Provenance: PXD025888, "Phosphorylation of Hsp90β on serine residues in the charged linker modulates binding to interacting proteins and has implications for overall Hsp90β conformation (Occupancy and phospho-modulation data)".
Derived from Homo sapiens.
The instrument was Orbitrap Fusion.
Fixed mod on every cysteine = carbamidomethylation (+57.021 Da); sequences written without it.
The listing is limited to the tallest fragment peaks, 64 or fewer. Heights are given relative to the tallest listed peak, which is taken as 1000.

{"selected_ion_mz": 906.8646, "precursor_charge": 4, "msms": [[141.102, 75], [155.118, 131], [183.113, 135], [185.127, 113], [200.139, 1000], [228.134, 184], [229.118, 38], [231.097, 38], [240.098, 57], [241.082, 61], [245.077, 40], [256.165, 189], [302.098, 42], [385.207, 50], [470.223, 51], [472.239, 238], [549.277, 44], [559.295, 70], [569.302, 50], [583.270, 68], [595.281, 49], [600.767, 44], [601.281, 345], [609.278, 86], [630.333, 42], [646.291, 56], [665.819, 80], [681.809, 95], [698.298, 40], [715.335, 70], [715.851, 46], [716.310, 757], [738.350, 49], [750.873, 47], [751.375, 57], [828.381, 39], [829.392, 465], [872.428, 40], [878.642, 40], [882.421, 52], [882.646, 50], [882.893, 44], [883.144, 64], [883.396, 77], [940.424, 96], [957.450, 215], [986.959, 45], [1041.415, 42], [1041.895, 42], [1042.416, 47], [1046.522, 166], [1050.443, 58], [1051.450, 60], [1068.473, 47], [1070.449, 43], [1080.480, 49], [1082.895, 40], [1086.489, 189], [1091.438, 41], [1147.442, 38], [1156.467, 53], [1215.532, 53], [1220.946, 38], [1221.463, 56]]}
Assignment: unassigned
Neutral mass: 3623.429 Da